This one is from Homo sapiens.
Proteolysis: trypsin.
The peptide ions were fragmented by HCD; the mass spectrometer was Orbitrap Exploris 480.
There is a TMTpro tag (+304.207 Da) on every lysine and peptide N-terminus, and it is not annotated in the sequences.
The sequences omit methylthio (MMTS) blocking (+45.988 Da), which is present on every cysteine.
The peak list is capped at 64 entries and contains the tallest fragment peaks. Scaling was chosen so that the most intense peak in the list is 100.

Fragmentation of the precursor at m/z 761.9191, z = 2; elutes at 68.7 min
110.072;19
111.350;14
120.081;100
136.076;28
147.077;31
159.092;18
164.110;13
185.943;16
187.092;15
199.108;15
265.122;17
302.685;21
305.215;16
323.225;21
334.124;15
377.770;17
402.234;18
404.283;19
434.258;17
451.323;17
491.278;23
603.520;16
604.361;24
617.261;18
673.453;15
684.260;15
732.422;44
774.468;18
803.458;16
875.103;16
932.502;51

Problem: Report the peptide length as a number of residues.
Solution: 12 residues long.

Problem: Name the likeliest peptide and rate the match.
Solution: EGIQAEFVGGVL, probability 99%

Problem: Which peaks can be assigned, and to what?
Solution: imm F = 120.081, intact tag = 305.215, b(1) = 434.258, b(2) = 491.278, b(3) = 604.361, b(4) = 732.422, b(5) = 803.458, b(6) = 932.502

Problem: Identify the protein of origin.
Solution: Cleavage and polyadenylation specificity factor subunit 2 (CPSF2, Q9P2I0), residues 731 to 742.

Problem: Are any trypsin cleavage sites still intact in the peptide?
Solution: No missed sites.